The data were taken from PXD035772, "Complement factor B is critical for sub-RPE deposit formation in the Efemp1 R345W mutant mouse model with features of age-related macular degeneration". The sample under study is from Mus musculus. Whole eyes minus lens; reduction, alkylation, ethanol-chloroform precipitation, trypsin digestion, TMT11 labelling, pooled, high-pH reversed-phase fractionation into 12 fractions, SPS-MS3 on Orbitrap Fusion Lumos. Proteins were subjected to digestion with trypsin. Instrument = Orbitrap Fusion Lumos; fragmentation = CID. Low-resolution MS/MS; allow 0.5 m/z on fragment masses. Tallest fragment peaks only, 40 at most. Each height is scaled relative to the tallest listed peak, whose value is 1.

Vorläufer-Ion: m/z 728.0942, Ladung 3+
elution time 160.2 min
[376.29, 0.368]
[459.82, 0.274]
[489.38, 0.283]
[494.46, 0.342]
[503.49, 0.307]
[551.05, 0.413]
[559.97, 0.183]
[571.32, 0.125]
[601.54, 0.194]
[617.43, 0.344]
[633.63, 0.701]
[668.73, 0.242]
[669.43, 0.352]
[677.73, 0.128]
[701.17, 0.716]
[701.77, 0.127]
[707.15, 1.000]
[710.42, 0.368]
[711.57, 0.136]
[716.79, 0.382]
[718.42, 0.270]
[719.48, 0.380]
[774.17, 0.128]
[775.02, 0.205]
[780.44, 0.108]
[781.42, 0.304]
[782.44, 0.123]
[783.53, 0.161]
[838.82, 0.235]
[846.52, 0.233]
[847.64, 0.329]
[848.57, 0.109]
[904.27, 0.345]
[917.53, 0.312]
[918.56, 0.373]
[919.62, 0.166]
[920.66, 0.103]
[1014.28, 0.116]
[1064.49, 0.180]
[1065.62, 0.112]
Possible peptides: {"(tmt)-IEVPLHSLM(ox)AQTQLK(tmt)": "99%"}
Theoretical neutral mass: 2181.2597 Da
Precursor mass error: +0.5 ppm
Share of listed intensity explained: 58%
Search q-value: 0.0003
Taxon: Mus musculus
Measured neutral mass: 2181.261 Da
Stretches of unproven order: I1-V3, P4-L5
Annotated peaks:
[376.29, 0.368] (y1)
[459.82, 0.274] (none)
[489.38, 0.283] (y2)
[494.46, 0.342] (b7-H2O 2+)
[503.49, 0.307] (b7 2+)
[551.05, 0.413] (none)
[559.97, 0.183] (b8 2+)
[571.32, 0.125] (b3)
[601.54, 0.194] (none)
[617.43, 0.344] (y3)
[633.63, 0.701] (b9 2+)
[668.73, 0.242] (b10 2+)
[669.43, 0.352] (none)
[677.73, 0.128] (none)
[701.17, 0.716] (y10 2+)
[701.77, 0.127] (none)
[707.15, 1.000] (none)
[710.42, 0.368] (none)
[711.57, 0.136] (none)
[716.79, 0.382] (none)
[718.42, 0.270] (y4)
[719.48, 0.380] (none)
[774.17, 0.128] (none)
[775.02, 0.205] (none)
[780.44, 0.108] (none)
[781.42, 0.304] (b5)
[782.44, 0.123] (b5 iso1)
[783.53, 0.161] (b12 2+)
[838.82, 0.235] (none)
[846.52, 0.233] (y5)
[847.64, 0.329] (b13 2+)
[848.57, 0.109] (none)
[904.27, 0.345] (b14 2+)
[917.53, 0.312] (y6)
[918.56, 0.373] (b6)
[919.62, 0.166] (b6 iso1)
[920.66, 0.103] (none)
[1014.28, 0.116] (none)
[1064.49, 0.180] (y7)
[1065.62, 0.112] (y7 iso1)